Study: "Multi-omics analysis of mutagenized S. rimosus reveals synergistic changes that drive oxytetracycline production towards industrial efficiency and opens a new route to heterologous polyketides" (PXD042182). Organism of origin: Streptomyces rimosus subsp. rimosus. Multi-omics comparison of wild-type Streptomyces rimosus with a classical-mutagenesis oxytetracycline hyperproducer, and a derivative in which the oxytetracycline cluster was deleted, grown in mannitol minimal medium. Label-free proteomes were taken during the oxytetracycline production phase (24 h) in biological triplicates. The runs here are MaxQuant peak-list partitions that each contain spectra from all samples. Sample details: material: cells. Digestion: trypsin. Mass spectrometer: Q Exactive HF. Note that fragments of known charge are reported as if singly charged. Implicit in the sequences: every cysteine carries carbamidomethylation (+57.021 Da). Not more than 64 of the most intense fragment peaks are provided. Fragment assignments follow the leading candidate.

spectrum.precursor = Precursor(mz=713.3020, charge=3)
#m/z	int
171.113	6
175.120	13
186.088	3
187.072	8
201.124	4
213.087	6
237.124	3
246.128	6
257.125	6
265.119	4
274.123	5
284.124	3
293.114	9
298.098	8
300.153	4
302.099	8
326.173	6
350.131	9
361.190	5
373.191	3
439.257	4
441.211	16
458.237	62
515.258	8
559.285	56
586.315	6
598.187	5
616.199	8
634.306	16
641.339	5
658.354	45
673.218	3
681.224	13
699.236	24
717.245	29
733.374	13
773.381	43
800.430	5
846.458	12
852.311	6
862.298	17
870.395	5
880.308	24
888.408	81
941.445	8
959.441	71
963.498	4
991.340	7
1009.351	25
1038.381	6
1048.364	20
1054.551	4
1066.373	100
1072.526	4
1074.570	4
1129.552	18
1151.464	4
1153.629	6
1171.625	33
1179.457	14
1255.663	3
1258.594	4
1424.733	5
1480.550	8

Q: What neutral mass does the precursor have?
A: Evaluating 3 × (m/z − 1.00728) gives 2136.884 Da.

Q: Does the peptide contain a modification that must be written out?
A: The answer is no.

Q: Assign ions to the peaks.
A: 171.113 int GL | 175.120 y1 | 187.072 int EG | 201.124 int VT | 237.124 int TY-CO | 265.119 int TY | 284.124 int PGE | 293.114 int YE | 298.098 b2 | 302.099 int ADD | 441.211 y4-NH3 | 458.237 y4 | 559.285 y5 | 598.187 b5-H2O | 616.199 b5 | 658.354 y6 | 699.236 b6-H2O | 717.245 b6 | 773.381 y7 | 852.311 a7 | 862.298 b7-H2O | 870.395 y8-H2O | 880.308 b7 | 888.408 y8 | 959.441 y9 | 991.340 b8-H2O | 1009.351 b8 | 1038.381 a9 | 1048.364 b9-H2O | 1066.373 b9 | 1072.526 y10 | 1129.552 y11 | 1151.464 a10 | 1179.457 b10 | 1258.594 y12 | 1480.550 b13

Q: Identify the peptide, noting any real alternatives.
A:
  HCCGTTYEGLADDVTPGER (near certain, 99%)